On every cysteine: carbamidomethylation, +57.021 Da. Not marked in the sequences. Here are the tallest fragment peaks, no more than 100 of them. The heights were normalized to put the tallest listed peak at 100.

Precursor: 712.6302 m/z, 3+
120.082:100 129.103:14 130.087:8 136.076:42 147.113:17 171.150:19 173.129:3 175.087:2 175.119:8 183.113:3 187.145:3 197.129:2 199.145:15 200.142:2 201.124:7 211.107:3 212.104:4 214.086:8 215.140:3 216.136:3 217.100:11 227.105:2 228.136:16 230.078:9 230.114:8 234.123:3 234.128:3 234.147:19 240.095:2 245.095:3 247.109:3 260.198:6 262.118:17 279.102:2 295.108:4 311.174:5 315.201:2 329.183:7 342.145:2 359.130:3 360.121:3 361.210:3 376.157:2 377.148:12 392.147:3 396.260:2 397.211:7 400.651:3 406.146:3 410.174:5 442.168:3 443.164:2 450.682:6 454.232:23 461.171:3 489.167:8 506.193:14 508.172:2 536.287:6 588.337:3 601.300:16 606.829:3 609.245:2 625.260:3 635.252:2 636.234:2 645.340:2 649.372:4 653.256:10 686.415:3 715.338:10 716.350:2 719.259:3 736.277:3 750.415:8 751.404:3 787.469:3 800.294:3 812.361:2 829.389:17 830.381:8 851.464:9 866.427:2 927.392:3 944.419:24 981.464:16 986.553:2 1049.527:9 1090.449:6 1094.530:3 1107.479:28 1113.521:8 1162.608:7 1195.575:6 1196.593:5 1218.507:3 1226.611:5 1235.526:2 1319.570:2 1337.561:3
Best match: FNDEFM[+15.9949]TQYDNNFGYSK
Confidence: 99%
Formula: C95H126N22O33S | Theoretical neutral mass: 2134.8578 Da | Error: +5.1 ppm | Intensity explained: 59% | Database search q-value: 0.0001 | Organism: Arabidopsis thaliana | Measured neutral mass: 2134.869 Da
Explained peaks:
Imm-F 120.08
y1-H2O 129.10
y1-NH3 130.09
Imm-Y 136.08
y1 147.11
int. TQ-H2O 212.10
y2-H2O 216.14
int. ND 230.08
int. TQ 230.11
a2 234.12
y2 234.15
b2-NH3 245.10
b2 262.12
b3-H2O 359.13
b3-NH3 360.12
b3 377.15
int. DEF 392.15
y3 397.21
y4 454.23
b4-NH3 489.17
b4 506.19
y5 601.30
a5 625.26
b5-H2O 635.25
b5-NH3 636.23
b5 653.26
y6 715.34
b6 800.29
y7-NH3 812.36
y7 829.39
y8-NH3 927.39
y8 944.42
y9-NH3 1090.45
y9 1107.48
y10-NH3 1218.51
y10 1235.53
y11-NH3 1319.57

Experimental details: Taxon: Arabidopsis thaliana. Proteins were subjected to digestion with trypsin. The instrument was Q Exactive.